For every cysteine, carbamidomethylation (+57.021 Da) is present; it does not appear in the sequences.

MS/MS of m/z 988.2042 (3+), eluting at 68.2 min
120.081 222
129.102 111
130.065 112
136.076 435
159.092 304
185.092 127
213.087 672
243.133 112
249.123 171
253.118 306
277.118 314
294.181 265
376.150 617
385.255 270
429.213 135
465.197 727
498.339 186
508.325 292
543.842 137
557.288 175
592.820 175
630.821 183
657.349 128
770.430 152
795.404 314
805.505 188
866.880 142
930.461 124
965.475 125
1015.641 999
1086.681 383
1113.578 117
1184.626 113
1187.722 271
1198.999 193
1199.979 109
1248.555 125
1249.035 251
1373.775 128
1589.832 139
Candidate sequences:
  PTAIHHIVEDFLTDWTAPIGHILPLR [good]
PTMs: none
Chemical formula: C139H212N36O36
Calculated mass: 2961.5865 Da
Bond coverage: 11 of 25
Protein match: FAD-dependent oxidoreductase domain-containing protein 2 (FOXRED2, Q8IWF2)
Protein positions: 557-582
Observed mass: 2961.591 Da
Order not fixed by the main ion series: P1-H6, V8-D10, L12-D14, P18-I19, G20-I22, P24-R26
Explained peaks: {"385.26": "y3+", "498.34": "y4+", "805.51": "y7+", "1015.64": "y9+", "508.33": "y9++", "1086.68": "y10+", "543.84": "y10++", "1187.72": "y11+", "657.35": "b6+", "770.43": "b7+", "1113.58": "b10+", "557.29": "b10++", "630.82": "b11++", "795.40": "b14++", "965.48": "b17-H2O++", "120.08": "imm F", "159.09": "imm W"}

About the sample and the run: Material from Homo sapiens was analysed. Enzyme: trypsin. Fragmentation was carried out by HCD.